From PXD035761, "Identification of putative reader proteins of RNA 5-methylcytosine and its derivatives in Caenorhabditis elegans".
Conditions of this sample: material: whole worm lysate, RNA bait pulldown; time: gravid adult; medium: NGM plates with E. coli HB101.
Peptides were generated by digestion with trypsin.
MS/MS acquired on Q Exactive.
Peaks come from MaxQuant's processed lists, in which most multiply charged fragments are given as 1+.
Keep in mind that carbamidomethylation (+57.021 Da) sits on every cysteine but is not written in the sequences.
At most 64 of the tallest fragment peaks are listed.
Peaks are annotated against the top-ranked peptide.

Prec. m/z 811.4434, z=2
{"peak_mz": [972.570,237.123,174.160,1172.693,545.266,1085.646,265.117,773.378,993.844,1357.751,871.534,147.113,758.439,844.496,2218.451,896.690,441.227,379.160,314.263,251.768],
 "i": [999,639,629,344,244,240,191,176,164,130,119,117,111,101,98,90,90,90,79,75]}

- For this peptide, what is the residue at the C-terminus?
  K, lysine.

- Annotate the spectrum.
  y(1) 147.113, y(6) 758.439, y(8) 972.570, y(9) 1085.646, y(10) 1172.693, b(2) 265.117, b(3) 379.160, a(2) 237.123

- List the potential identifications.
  {"TYNASITLQEQLIK": "high"}

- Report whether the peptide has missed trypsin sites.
  The peptide contains none.